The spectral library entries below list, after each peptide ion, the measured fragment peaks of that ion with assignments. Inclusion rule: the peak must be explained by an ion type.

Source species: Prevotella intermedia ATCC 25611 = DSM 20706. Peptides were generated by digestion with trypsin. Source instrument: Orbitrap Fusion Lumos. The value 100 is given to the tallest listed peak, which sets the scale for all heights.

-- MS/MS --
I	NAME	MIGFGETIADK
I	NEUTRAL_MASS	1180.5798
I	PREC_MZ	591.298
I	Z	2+
         Mass intensity (%)    annotation
-----------------------------------------
       86.096            16       Imm-L/I
      102.055             1         Imm-E
      104.053            12         Imm-M
      120.081             7         Imm-F
      129.102             7        y1-H2O
      130.086             3        y1-NH3
      143.118             8     int IG-CO
      147.113             8            y1
      171.113             5        int IG
      187.144             5     int TI-CO
      197.129             2    int TI-H2O
      215.139             4        int TI
      217.137           100            a2
      245.132            13            b2
      262.140             3            y2
      288.118             3       int GET
      302.154             8            b3
      333.177            11            y3
      391.160             2      int GFGE
      446.263             7            y4
      547.308             8            y5
      676.349             4            y6
      733.372            20            y7
      880.439             6            y8
      919.455             3        y9-H2O
      937.461            57            y9
     1050.540             6           y10
Match probability: 0.99

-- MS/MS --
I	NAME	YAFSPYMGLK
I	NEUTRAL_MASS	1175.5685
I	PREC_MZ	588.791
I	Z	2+
         Mass intensity (%)    annotation
-----------------------------------------
       84.080             1     Imm-K-NH3
       86.096             5       Imm-L/I
      120.080            32         Imm-F
      129.102             7        y1-H2O
      130.086             3        y1-NH3
      136.075           100         Imm-Y
      147.113             8            y1
      157.097             1     int SP-CO
      185.092             2        int SP
      191.117             3     int AF-CO
      207.113            85            a2
      219.112             2        int AF
      233.128             5     int PY-CO
      235.107            50            b2
      260.197             4            y2
      261.123             7        int PY
      306.145             1       int AFS
      317.218            14            y3
      330.145             2   int SPY-H2O
      348.155             3       int SPY
      354.691            10          y6²⁺
      382.176             3            b3
      392.164             4       int PYM
      448.259            18            y4
      449.185             5      int PYMG
      451.198             2        b4-H2O
      469.208             1            b4
      479.195             1      int SPYM
      495.222             2      int FSPY
      562.269             4     int PYMGL
      580.281             2 precursor-NH3²⁺
      611.322             7            y5
      708.374            46            y6
      777.395             2        y7-H2O
      795.406            29            y7
      924.461             2        y8-H2O
      942.474            33            y8
      995.495             1        y9-H2O
     1013.510            13            y9
Match probability: 0.99